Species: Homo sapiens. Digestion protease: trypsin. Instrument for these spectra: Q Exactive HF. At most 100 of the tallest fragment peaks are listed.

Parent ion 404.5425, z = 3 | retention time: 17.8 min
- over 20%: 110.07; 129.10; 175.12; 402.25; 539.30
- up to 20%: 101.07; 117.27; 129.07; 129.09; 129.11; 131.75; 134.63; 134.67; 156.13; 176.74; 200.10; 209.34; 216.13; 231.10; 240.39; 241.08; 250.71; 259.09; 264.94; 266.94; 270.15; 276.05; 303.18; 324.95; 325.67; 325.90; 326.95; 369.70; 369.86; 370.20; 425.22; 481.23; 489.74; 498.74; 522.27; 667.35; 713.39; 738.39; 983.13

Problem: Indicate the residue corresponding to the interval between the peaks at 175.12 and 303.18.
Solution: gap=128.06; residue=glutamine (Q); residue mass=128.06

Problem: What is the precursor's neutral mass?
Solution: 1210.606 Da [(m/z − 1.00728) × 3].

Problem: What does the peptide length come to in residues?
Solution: 10 residues long.

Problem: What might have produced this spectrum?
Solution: SKEEAQHVQR (very strong)

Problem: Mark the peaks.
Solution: 101.07 [imm. Q], 110.07 [imm. H], 129.11 [imm. R], 175.12 [y1], 200.10 [int. AQ], 216.13 [b2], 231.10 [int. EE-28], 241.08 [int. EE-18], 259.09 [int. EE], 270.15 [y4(2+)], 303.18 [y2], 325.67 [y5-17(2+)], 369.70 [y6(2+)], 402.25 [y3], 425.22 [y7-18(2+)], 489.74 [y8-18(2+)], 498.74 [y8(2+)], 522.27 [y4-17], 539.30 [y4], 738.39 [y6]

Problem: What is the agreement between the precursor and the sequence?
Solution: The calculated m/z comes out at 404.5424, for an error of +0.2 ppm.

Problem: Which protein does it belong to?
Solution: Complement component C1q receptor (CD93, Q9NPY3), residues 65 to 74.